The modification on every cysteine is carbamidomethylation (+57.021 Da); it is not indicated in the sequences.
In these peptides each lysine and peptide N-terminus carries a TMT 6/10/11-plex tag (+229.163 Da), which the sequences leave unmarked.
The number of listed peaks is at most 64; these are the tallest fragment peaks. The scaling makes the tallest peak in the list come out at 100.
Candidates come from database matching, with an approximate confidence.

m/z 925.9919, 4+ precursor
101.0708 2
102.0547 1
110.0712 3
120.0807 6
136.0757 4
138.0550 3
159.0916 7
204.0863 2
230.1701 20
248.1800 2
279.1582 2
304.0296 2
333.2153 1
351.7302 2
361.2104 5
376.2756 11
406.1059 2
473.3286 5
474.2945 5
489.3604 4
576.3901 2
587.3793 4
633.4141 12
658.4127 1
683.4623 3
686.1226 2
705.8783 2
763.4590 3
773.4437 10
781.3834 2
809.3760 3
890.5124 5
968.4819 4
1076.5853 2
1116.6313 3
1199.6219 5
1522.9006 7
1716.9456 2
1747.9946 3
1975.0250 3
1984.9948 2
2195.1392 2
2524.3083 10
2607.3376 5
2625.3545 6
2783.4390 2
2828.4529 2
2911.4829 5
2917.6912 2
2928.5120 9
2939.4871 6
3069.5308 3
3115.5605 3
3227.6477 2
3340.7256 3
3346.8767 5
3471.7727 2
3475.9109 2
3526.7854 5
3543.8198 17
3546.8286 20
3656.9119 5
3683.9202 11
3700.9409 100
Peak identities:
- immonium Q, 101.0708
- immonium E, 102.0547
- immonium W, 159.0916
- intact tag, 230.1701
- a1+, 333.2153
- b1+, 361.2104
- y1+, 376.2756
- b2+, 474.2945
- y2+, 489.3604
- y3+, 576.3901
- b3+, 587.3793
- y4+, 633.4141
- b4+, 658.4127
- b5+, 773.4437
- y6+, 890.5124
- y7+, 1076.5853
- b11+, 1716.9456
- y15+, 1984.9948
- b15+, 2195.1392
- b18+, 2524.3083
- b19-H2O+, 2607.3376
- b19+, 2625.3545
- y20-NH3+, 2783.4390
- y21-NH3+, 2911.4829
- y21+, 2928.5120
- b21+, 2939.4871
- y24+, 3227.6477
- y25+, 3340.7256
- precursor+, 3700.9409
Best hit: MLLADQGQSWKEEVVTVETWQEGSLK plus a sodium ion in place of a proton (+21.982 Da), site not determined (confidence 0.90)
Protein match: Glutathione S-transferase P (GSTP1, P09211)
Observed mass: 3699.938 Da

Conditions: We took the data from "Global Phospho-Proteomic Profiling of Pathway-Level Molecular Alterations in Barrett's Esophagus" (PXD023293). The sample was taken from Homo sapiens. Sample details: material: esophageal biopsy; multiplexed: Barrett's esophagus, paired adjacent normal and non-Barrett's control biopsies. enzyme=trypsin. Spectra were acquired on Q Exactive HF-X. Fragment peaks have been charge-reduced to 1+ wherever their charge could be determined.